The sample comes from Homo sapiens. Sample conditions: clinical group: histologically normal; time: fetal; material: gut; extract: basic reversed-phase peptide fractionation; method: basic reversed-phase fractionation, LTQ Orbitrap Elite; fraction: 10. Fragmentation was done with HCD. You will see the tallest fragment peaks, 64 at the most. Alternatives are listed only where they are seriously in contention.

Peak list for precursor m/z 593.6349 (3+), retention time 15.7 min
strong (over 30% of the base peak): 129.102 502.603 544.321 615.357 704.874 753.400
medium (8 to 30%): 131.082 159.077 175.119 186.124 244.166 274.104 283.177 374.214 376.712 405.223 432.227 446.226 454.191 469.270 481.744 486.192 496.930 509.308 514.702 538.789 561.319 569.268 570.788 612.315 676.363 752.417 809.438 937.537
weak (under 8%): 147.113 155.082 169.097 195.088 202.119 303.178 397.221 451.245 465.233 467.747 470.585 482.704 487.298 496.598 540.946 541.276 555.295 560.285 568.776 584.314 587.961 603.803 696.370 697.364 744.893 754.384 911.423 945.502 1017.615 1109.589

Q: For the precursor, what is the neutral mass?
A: 1777.883 Da. Working: subtract the proton mass 1.00728 from the m/z, then multiply by 3.

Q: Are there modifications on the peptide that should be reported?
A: None.

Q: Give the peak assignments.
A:
- a2, 131.082
- internal PG, 155.082
- b2, 159.077
- y1, 175.119
- internal GK, 186.124
- internal GH, 195.088
- b3, 274.104
- internal PGK, 283.177
- y3, 303.178
- y4, 374.214
- y8²⁺, 376.712
- internal PGKN, 397.221
- y9²⁺, 405.223
- y10²⁺, 469.270
- y5, 487.298
- y16³⁺, 502.603
- y17³⁺, 540.946
- y17³⁺ M+1, 541.276
- y6, 544.321
- y12²⁺, 555.295
- internal PGKNGD, 569.268
- precursor-NH3³⁺, 587.961
- y13-NH3²⁺, 603.803
- y13²⁺, 612.315
- y7, 615.357
- y14²⁺, 676.363
- y15²⁺, 704.874
- y16-NH3²⁺, 744.893
- y8, 752.417
- y16²⁺, 753.400
- y9, 809.438
- y10, 937.537
- y12, 1109.589

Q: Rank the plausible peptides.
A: TGDPGKNGDKGHAGLAGAR
Estimated confidence: 99%